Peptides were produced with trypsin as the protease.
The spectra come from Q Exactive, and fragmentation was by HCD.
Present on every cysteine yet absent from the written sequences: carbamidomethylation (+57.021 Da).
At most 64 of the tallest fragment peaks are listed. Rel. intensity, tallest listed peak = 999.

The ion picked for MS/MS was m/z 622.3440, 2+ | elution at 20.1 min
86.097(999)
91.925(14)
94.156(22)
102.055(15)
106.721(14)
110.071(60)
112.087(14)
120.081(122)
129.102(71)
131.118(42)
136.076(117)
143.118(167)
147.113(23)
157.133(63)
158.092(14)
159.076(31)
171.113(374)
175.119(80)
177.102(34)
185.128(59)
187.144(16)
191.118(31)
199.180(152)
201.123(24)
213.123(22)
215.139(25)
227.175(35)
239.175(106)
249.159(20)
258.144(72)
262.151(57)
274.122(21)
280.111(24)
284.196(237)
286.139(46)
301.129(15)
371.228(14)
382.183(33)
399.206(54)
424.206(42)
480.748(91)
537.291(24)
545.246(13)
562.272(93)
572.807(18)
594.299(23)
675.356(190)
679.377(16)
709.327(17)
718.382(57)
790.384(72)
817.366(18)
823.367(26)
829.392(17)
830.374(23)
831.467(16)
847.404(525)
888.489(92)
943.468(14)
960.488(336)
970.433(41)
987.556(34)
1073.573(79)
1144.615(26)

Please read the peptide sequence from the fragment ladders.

The 2+ precursor at m/z 622.3440 corresponds to a neutral mass of 1242.673 Da.

y ions in order from the C-terminus, measured from water plus a proton (19.018):
y1 175.119: +156.101 = R
y2 262.151: +87.032 = S
y3 399.206: +137.055 = H
y4 562.272: +163.066 = Y
y5 675.356: +113.084 = L/I
y6 790.384: +115.028 = D
y7 847.404: +57.020 = G
y8 960.488: +113.084 = L/I
y9 1073.573: +113.085 = L/I
y10 1144.615: +71.042 = A
From the last y ion to the whole peptide (MH+): 99.07 = V

From a start of one proton (1.007), the b ions read from the N-terminal end:
b2 171.113: +170.106 = a gap consistent with A + V, or G + L/I
b3 284.196: +113.083 = L/I

Match: VAIIGDIYHSR, calculated mass 1242.672 Da. The ladders do not distinguish L from I.

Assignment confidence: 0.99
Fragment ions: y1 (175.119), y2 (262.151), y3 (399.206), y4 (562.272), y5 (675.356), y6 (790.384), y7 (847.404), y7++ (424.206), y8 (960.488), y8++ (480.748), y9 (1073.573), y9++ (537.291), y10 (1144.615), y10++ (572.807), b2 (171.113), b3 (284.196), y1-NH3 (158.092), y3-NH3 (382.183), y4-NH3 (545.246), y7-H2O (829.392), y7-NH3 (830.374), y8-NH3 (943.468), a2 (143.118), internal AI-CO (157.133), internal AI (185.128), internal II-CO (199.180), internal II (227.175), internal IGD (286.139), internal YH (301.129), immonium L/I (86.097), immonium H (110.071), immonium R-NH3 (112.087), immonium Y (136.076)
Probable second peptide in the scan: ICFNDSFQGR/2 at m/z 622.28, with b2 (274.122), y5 (594.299), y6 (709.327), y7 (823.367), y8 (970.433)